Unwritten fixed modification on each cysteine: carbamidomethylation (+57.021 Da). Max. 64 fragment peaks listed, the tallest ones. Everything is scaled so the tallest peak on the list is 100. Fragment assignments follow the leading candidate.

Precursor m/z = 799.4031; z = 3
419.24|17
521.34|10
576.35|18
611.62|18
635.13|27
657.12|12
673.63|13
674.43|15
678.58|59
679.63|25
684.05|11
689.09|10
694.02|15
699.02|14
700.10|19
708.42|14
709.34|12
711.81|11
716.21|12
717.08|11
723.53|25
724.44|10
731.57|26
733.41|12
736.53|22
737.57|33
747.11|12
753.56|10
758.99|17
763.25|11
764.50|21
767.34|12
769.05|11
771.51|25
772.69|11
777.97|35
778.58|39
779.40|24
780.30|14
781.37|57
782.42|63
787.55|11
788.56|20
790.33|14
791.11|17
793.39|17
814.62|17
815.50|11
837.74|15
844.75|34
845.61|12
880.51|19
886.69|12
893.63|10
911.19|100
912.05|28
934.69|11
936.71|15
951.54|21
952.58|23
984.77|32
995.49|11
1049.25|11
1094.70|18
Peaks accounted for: 911.19 = y18^2, 737.57 = y21^3, 984.77 = y19^2, 723.53 = b13^2, 736.53 = y7, 951.54 = y10, 880.51 = y9, 576.35 = b5, 758.99 = b14^2, 1049.25 = y20^2
Candidates, best first:
* ADIEM[Oxidation]PFDPSKVVASGPGLQHGK	90%
Mods: oxidation on M5
Molecular formula: C105H166N28O34S
Precursor mass error: +1.4 ppm
Backbone bonds with an ion: 7 of 22
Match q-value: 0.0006
Measured neutral mass: 2395.187 Da
Residues whose order the peaks leave open: A1-D2, P6-V13, S15-G16, P17-K23

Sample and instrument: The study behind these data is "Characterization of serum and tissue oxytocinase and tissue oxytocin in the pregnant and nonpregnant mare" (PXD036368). The material is from Equus caballus. Digestion protease: trypsin. Instrument used: Orbitrap Fusion. The fragment scans are low resolution (about ±0.5 m/z).